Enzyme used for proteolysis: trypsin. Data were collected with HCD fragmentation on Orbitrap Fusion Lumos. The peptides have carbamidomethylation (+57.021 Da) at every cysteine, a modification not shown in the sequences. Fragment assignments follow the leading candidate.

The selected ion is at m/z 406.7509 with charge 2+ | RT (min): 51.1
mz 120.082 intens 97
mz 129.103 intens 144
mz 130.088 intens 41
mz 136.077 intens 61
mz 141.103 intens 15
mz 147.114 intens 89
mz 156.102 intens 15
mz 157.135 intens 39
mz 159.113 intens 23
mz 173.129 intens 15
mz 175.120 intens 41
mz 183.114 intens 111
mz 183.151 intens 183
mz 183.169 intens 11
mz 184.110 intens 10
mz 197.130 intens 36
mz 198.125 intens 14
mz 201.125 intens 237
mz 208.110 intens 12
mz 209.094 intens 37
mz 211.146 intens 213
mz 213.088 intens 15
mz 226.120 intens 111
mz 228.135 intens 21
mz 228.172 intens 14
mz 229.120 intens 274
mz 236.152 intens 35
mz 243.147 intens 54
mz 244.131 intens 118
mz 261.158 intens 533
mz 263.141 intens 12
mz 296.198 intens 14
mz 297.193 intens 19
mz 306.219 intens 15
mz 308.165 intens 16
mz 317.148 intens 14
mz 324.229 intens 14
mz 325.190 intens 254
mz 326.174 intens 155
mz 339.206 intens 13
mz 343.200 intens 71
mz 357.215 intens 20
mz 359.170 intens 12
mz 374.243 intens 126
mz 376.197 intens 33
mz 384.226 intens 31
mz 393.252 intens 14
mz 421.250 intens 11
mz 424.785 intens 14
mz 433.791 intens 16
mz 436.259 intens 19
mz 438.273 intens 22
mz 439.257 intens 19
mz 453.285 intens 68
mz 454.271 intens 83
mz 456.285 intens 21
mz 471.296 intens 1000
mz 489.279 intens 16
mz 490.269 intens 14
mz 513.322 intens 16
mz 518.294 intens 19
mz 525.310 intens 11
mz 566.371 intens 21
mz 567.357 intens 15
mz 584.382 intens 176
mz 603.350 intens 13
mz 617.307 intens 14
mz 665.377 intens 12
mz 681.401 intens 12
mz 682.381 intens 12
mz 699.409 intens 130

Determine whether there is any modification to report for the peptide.
No modification to report.

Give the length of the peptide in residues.
Residue count: 7.

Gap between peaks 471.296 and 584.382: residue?
The spacing of 113.086 matches leucine or isoleucine (L/I), whose residue mass is 113.084.

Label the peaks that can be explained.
{"147.114": "y1", "261.158": "y2", "374.243": "y3", "471.296": "y4", "236.152": "y4++", "584.382": "y5", "699.409": "y6", "229.120": "b2", "439.257": "b4", "129.103": "y1-H2O", "130.088": "y1-NH3", "243.147": "y2-H2O", "244.131": "y2-NH3", "357.215": "y3-NH3", "453.285": "y4-H2O", "454.271": "y4-NH3", "567.357": "y5-NH3", "681.401": "y6-H2O", "682.381": "y6-NH3", "421.250": "b4-H2O", "201.125": "a2", "183.151": "IP-CO internal", "211.146": "IP internal", "228.135": "LN internal", "324.229": "IPL internal", "325.190": "PLN internal", "326.174": "DIP internal", "438.273": "IPLN internal"}

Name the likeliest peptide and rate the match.
IDIPLNK - near certain

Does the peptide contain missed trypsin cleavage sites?
No missed cleavages.

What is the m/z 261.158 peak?
m/z 261.158 represents y2, namely the last 2 residues (NK), charge 1+.